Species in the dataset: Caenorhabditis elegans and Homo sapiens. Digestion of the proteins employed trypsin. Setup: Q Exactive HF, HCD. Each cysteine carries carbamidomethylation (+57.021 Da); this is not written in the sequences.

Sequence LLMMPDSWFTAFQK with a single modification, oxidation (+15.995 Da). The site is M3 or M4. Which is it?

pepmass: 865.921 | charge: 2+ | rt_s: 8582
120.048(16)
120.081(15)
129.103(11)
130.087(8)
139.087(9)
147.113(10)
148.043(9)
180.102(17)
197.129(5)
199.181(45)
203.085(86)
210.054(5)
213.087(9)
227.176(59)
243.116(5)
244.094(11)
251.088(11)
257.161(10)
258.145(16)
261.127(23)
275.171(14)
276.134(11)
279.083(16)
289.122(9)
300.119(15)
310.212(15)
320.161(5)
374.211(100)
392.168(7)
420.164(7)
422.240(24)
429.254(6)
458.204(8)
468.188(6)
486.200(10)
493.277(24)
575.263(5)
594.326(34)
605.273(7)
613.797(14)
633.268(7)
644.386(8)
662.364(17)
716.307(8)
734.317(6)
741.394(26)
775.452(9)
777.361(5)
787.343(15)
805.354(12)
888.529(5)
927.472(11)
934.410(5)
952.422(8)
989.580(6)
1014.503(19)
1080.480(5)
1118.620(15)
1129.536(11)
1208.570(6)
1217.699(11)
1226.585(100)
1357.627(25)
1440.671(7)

Fits M3, not M4: b3 at 374.211 and y11 at 1357.627. The modification sits at M3, so the peptide is LLM(ox)MPDSWFTAFQK.

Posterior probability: 99%
What each peak is: y10 (1226.585), b3 (374.211), b2 (227.176), a2 (199.181), y5 (594.326), y6 (741.394), y11 (1357.627), y4 (493.277), y3 (422.240), internal LM(ox) (261.127), y8 (1014.503), internal M(ox)M (279.083), y2-NH3 (258.145), b3-CH4SO (310.212), imm. F (120.081), internal PDS (300.119), y10²⁺ (613.797), y2 (275.171), y9 (1129.536), internal FQ (276.134), y1-H2O (129.103), internal M(ox)M-CO (251.088), y7 (927.472), y1 (147.113), y2-H2O (257.161), internal PDSW (486.200), internal PD (213.087), y1-NH3 (130.087), y12-CH4SO (1440.671), internal PDSWF (633.268), internal LM(ox)M (392.168), y10-H2O (1208.570), internal PDSWFT (734.317), internal FTA (320.161)